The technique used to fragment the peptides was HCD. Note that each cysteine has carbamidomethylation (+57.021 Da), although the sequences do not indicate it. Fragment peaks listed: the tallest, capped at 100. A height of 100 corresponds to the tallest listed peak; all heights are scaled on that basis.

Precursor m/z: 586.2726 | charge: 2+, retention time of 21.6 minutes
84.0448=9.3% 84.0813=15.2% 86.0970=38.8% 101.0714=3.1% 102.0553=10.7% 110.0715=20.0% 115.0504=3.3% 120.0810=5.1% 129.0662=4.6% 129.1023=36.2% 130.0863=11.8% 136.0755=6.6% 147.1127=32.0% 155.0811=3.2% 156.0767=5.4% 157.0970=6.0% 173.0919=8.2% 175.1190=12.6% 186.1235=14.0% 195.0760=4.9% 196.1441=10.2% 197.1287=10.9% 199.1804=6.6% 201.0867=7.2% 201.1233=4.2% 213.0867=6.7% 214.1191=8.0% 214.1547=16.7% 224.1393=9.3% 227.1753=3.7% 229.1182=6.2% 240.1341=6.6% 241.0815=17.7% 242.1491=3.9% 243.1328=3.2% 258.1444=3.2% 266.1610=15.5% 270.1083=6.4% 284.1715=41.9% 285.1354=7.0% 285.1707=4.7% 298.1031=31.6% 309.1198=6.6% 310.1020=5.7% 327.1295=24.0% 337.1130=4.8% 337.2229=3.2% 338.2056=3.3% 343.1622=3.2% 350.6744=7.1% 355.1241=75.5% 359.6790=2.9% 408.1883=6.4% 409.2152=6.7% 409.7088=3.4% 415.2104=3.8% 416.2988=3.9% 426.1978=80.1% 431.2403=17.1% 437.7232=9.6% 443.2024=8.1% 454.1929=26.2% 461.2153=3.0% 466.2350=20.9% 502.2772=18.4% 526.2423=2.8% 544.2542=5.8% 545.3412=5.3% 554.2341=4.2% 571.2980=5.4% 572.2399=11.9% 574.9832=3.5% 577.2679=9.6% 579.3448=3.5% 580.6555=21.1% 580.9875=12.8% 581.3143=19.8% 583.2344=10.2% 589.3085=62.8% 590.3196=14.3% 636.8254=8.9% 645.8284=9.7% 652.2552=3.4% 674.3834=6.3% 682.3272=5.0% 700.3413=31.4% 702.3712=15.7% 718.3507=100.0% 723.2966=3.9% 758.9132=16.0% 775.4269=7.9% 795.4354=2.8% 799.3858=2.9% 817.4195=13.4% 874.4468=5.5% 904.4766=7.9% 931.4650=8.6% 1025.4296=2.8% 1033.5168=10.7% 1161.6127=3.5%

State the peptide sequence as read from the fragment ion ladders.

The neutral mass is 1170.531 Da for the 2+ precursor at m/z 586.2726.

Reading the y ions from the C-terminus, with water plus a proton (19.018) as the start:
y1 147.1127: +128.0949 = K
y2 284.1715: +137.0588 = H
y3 431.2403: +147.0688 = F
y4 502.2772: +71.0369 = A
y5 589.3085: +87.0313 = S
y6 718.3507: +129.0422 = E
y7 817.4195: +99.0688 = V
y8 874.4468: +57.0273 = G
y9 931.4650: +57.0182 = G
From the last y ion to the intact peptide (MH+): 240.07 = an unassigned stretch

For the b series, read from the N-terminus and start from a proton (1.007):
b(n) 241.0815: +240.0742 = an unassigned stretch
b(n) 298.1031: +57.0216 = G
b(n) 355.1241: +57.0210 = G
b(n) 454.1929: +99.0688 = V
b(n) 583.2344: +129.0415 = E
b(n) 1025.4296: +442.1952 = an unassigned stretch
(MH+ - H2O) less the final b ion: 128.10 = K

Reading, N- to C-terminus: [240.0742 Da]GGVESAFHK (unresolved stretches are given as masses).

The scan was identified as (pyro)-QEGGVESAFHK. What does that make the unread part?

240.0742 = (pyro)-QE (calculated 240.075)
Total: 1170.531 Da calculated, 1170.531 Da from the precursor.

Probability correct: 0.99
Annotation:
a1 84.0448
K-NH3 immonium 84.0813
Q immonium 101.0714
E immonium 102.0553
H immonium 110.0715
int(GG) 115.0504
F immonium 120.0810
y1-H2O 129.1023
y1-NH3 130.0863
y1 147.1127
int(GV) 157.0970
int(VE-CO) 201.1233
a2 213.0867
int(GGV) 214.1191
int(VE) 229.1182
b2 241.0815
y2-H2O 266.1610
a3 270.1083
y2 284.1715
int(FH) 285.1354
b3 298.1031
a4 327.1295
b4-H2O 337.1130
int(EGGV) 343.1622
y6-H2O++ 350.6744
b4 355.1241
y6++ 359.6790
y7++ 409.2152
a5 426.1978
y3 431.2403
y8++ 437.7232
int(SAFH) 443.2024
b5 454.1929
y9++ 466.2350
y4 502.2772
y5-H2O 571.2980
p-H2O++ 577.2679
b6 583.2344
y5 589.3085
b7-H2O 652.2552
y6-H2O 700.3413
y6 718.3507
b8-H2O 723.2966
y7 817.4195
y8 874.4468
y9 931.4650
b10 1025.4296